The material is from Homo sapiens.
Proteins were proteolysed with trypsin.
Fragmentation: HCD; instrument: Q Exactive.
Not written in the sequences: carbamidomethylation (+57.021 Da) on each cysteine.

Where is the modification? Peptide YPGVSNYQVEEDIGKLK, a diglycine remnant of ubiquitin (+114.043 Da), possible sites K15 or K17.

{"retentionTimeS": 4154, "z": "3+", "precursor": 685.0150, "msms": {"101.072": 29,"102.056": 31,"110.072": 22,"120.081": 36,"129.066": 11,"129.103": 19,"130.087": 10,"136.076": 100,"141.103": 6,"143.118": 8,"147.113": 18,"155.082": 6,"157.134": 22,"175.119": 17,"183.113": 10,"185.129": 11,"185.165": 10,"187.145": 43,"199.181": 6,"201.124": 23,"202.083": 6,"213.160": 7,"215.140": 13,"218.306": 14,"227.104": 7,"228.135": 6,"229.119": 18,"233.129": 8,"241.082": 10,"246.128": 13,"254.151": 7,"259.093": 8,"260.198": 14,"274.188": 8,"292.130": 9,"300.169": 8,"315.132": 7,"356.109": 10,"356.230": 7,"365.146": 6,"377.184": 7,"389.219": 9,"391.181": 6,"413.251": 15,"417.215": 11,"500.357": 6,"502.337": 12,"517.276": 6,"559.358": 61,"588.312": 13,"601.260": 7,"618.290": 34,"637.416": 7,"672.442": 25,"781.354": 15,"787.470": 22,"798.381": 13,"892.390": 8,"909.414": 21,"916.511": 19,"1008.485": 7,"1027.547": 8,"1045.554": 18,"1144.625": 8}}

The modification resides on K15; written in full, YPGVSNYQVEEDIGK(+114.04)LK. y1+ at 147.113 and y2+ at 260.198: consistent with K15, not with K17.

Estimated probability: 0.99
Assigned peaks: Imm-Q = 101.072; Imm-E = 102.056; y1-H2O+ = 129.103; y1-NH3+ = 130.087; Imm-Y = 136.076; y1+ = 147.113; PG internal = 155.082; VE-CO internal = 201.124; SN internal = 202.083; QV internal = 228.135; VE internal = 229.119; a2+ = 233.129; EE-H2O internal = 241.082; PGV internal = 254.151; EE internal = 259.093; y2+ = 260.198; YQ internal = 292.130; GK(+114.04) internal = 300.169; K(+114.04)L internal = 356.230; SNY internal = 365.146; a4+ = 389.219; IGK(+114.04) internal = 413.251; b4+ = 417.215; y3+ = 502.337; y4+ = 559.358; b6-NH3+ = 601.260; b6+ = 618.290; y5+ = 672.442; b7+ = 781.354; y6+ = 787.470; b8-NH3+ = 892.390; b8+ = 909.414; y7+ = 916.511; b9+ = 1008.485; y8-H2O+ = 1027.547; y8+ = 1045.554; y9+ = 1144.625